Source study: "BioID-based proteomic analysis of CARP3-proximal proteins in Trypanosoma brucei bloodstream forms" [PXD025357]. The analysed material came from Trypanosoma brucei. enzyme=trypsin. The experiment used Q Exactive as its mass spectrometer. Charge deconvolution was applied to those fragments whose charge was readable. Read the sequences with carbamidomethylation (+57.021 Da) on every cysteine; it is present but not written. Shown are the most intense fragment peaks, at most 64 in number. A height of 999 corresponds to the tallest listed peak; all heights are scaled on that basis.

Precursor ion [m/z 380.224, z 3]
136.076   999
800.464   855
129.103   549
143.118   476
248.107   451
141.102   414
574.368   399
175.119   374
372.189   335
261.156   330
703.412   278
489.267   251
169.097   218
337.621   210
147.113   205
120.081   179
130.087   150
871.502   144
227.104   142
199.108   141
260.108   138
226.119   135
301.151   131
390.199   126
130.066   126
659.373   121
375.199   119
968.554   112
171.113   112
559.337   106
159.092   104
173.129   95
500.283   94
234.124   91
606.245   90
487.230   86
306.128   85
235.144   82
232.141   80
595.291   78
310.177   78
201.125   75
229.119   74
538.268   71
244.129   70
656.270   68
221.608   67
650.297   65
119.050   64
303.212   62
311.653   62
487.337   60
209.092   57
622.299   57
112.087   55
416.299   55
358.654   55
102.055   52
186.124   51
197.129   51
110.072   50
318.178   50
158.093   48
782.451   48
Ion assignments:
175.119,y1 +R
303.212,y2 +K
416.299,y3 +I
487.337,y4 +A
574.368,y5 +S
703.412,y6 +E
800.464,y7 +P
871.502,y8 +A
968.554,y9 +P
171.113,b2 +AV
158.093,y1-NH3
782.451,y7-H2O
143.118,a2
102.055,Imm-E
112.087,Imm-R-NH3
ID: AVPAPESAIKR (99%)
Mods: none
Cleavages seen: 9 of 10
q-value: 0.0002
Neutral mass: 1137.650 Da
Residues whose order the peaks leave open: A1-V2